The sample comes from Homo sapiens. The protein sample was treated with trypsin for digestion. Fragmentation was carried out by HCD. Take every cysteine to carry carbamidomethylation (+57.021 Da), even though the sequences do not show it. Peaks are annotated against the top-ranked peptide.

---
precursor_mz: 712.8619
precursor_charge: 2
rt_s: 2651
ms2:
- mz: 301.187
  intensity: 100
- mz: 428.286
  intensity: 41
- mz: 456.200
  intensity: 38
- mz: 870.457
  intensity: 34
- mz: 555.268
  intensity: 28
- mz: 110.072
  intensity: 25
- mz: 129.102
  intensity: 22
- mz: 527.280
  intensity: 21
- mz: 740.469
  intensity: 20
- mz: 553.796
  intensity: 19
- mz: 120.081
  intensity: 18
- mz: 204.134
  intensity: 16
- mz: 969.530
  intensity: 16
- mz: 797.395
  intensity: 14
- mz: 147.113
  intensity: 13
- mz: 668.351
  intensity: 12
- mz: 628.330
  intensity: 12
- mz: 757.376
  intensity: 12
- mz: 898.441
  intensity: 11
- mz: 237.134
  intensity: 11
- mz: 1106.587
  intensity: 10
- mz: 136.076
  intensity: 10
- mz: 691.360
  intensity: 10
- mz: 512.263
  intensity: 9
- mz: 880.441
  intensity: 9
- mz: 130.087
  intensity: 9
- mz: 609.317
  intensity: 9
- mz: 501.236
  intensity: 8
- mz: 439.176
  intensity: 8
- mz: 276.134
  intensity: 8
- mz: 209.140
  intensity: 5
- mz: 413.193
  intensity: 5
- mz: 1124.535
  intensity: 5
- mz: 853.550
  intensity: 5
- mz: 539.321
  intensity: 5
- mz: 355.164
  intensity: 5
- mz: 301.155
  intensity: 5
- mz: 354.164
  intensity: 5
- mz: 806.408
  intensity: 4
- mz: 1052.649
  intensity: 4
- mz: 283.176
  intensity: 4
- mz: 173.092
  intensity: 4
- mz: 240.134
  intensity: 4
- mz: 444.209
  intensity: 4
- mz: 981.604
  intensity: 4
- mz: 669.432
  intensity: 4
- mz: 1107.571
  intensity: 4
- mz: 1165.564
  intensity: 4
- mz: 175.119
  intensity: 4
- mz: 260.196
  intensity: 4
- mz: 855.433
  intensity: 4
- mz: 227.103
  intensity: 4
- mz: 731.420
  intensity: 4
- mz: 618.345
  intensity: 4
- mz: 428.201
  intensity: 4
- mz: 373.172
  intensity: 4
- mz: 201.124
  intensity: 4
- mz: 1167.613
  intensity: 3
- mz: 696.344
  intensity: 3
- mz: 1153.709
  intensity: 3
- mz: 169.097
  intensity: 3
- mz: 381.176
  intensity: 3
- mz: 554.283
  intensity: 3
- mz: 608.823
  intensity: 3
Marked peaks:
147.113	y1 +K
204.134	y2 +G
301.187	y3 +P
527.280	y5 +PE
628.330	y6 +T
757.376	y7 +E
870.457	y8 +I
969.530	y9 +V
1106.587	y10 +H
553.796	y10++
456.200	b3 +[Carbamyl]-FQH
555.268	b4 +V
668.351	b5 +I
797.395	b6 +E
898.441	b7 +T
1124.535	b9 +PE
129.102	y1-H2O
130.087	y1-NH3
283.176	y3-H2O
608.823	y11-H2O++
609.317	y11-NH3++
439.176	b3-NH3
428.201	a3
209.140	int HV-CO
227.103	int PE
237.134	int HV
381.176	int PEPG
110.072	immonium H
120.081	immonium F
ID: [Carbamyl]-FQHVIETPEPGK - 99%
Chemical formula: C64H97N17O20; Calculated monoisotopic mass: 1423.7096 Da; Mass error: -0.2 ppm; Bonds covered: 9 of 11; Taxon: Homo sapiens; Residues whose order the peaks leave open: F1-Q2, P8-E9